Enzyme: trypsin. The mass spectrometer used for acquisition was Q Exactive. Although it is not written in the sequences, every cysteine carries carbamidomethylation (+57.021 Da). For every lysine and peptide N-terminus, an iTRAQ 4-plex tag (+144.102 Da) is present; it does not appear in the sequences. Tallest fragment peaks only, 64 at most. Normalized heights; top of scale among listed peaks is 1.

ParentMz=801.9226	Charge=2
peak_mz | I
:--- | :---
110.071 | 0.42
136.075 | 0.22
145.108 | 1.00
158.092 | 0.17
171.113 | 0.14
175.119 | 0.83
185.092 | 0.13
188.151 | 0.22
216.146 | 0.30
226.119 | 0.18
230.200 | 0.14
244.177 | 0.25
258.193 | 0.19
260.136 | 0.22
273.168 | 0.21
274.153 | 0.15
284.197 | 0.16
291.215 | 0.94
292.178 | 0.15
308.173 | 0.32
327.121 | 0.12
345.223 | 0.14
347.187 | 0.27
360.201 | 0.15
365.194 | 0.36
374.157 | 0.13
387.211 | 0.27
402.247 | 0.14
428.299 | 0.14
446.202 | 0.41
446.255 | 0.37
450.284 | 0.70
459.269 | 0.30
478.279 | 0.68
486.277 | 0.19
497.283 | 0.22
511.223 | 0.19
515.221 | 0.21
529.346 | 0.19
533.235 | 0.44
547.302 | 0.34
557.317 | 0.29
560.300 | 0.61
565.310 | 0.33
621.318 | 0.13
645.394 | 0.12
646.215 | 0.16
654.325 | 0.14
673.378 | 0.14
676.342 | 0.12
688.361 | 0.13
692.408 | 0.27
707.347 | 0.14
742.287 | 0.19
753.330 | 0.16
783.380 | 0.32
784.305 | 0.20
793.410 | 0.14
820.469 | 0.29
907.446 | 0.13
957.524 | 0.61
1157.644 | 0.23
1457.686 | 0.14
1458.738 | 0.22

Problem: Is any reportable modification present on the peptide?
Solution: No reportable modification.

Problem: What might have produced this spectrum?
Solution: DADSIHQYLLQR [high]

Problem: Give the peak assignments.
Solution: 110.071 Imm-H, 136.075 Imm-Y, 145.108 whole tag, 158.092 y1-NH3, 175.119 y1, 260.136 b1, 446.202 b3, 515.221 b4-H2O, 529.346 y4, 533.235 b4, 692.408 y5, 783.380 b6, 793.410 precursor-NH3^2+, 820.469 y6, 957.524 y7, 1157.644 y9

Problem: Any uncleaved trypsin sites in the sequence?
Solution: It has none.

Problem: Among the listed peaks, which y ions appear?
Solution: y1, y4, y5, y6, y7 and y9.

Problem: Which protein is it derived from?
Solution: Puromycin-sensitive aminopeptidase (Npepps, Q11011), residues 902 to 913.